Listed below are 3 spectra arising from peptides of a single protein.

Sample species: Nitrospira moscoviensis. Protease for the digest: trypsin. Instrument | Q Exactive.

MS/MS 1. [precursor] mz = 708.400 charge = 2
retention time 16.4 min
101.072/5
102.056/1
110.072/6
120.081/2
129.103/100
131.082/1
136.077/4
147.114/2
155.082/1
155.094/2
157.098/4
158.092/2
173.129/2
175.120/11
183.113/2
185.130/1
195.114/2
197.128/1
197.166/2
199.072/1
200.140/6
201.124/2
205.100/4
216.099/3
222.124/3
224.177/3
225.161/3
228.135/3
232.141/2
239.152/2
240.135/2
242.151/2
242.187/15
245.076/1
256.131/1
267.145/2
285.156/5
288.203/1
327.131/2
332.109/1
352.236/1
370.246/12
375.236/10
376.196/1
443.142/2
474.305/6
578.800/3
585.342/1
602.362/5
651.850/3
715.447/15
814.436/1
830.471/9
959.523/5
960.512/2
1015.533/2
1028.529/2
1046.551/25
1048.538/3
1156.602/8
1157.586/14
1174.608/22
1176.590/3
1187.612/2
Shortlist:
- LKQSEDLQVSLR, 99%
Explained peaks: 175.120 [y1] | 288.203 [y2] | 375.236 [y3] | 474.305 [y4] | 602.362 [y5] | 715.447 [y6] | 830.471 [y7] | 959.523 [y8] | 1046.551 [y9] | 1174.608 [y10] | 651.850 [y11++] | 242.187 [b2] | 370.246 [b3] | 814.436 [b7] | 158.092 [y1-NH3] | 585.342 [y5-NH3] | 1156.602 [y10-H2O] | 1157.586 [y10-NH3] | 578.800 [y10-H2O++] | 224.177 [b2-H2O] | 225.161 [b2-NH3] | 352.236 [b3-H2O] | 173.129 [int. SL-CO] | 183.113 [int. SL-H2O] | 200.140 [int. QV-CO] | 201.124 [int. SL] | 216.099 [int. QS] | 228.135 [int. QV] | 242.151 [int. LQ] | 245.076 [int. ED] | 332.109 [int. SED] | 101.072 [immonium Q] | 102.056 [immonium E]

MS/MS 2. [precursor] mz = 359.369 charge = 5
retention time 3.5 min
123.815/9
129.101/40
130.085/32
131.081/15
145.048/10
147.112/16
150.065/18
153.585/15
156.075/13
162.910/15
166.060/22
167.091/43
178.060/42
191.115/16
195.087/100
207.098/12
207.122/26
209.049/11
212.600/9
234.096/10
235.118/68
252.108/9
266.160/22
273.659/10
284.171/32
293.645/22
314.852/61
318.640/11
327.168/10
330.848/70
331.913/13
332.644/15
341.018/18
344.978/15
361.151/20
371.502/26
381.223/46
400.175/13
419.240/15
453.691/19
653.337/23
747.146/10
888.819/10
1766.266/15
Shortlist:
- GHGTSSHGANPHGTNPHK, 99%
Explained peaks: 147.112 [y1] | 284.171 [y2] | 381.223 [y3] | 191.115 [y3++] | 653.337 [y6] | 327.168 [y6++] | 195.087 [b2] | 252.108 [b3] | 332.644 [b7++] | 361.151 [b8++] | 453.691 [b10++] | 129.101 [y1-H2O] | 130.085 [y1-NH3] | 266.160 [y2-H2O] | 234.096 [b3-H2O] | 167.091 [a2]

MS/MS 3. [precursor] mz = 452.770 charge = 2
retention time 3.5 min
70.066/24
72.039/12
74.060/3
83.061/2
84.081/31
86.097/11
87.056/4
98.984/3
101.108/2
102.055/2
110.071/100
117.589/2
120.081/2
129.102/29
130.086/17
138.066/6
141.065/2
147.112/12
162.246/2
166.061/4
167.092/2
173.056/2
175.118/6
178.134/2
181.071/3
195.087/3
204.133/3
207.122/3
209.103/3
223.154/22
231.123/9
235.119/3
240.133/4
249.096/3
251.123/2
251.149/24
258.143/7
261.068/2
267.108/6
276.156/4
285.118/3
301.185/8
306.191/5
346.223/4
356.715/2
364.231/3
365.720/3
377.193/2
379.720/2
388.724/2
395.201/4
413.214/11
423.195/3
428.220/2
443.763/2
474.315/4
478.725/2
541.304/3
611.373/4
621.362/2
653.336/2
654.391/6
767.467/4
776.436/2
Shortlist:
- HLLKHEK, 99%
Explained peaks: 147.112 [y1] | 276.156 [y2] | 413.214 [y3] | 541.304 [y4] | 654.391 [y5] | 767.467 [y6] | 251.149 [b2] | 364.231 [b3] | 379.720 [b6++] | 129.102 [y1-H2O] | 130.086 [y1-NH3] | 258.143 [y2-H2O] | 395.201 [y3-H2O] | 346.223 [b3-H2O] | 474.315 [b4-H2O] | 611.373 [b5-H2O] | 306.191 [b5-H2O++] | 223.154 [a2] | 443.763 [parent-H2O++] | 249.096 [int. HE-H2O] | 267.108 [int. HE] | 84.081 [immonium K-NH3] | 86.097 [immonium L/I] | 101.108 [immonium K] | 102.055 [immonium E] | 110.071 [immonium H]

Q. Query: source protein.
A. Periplasmic heavy metal sensor (NITMOv2_3763, A0A0K2GH25).

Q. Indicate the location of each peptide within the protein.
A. HLLKHEK (64-70), LKQSEDLQVSLR (125-136), GHGTSSHGANPHGTNPHK (177-194).

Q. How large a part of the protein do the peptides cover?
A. covered=37; length=210 residues; coverage=18%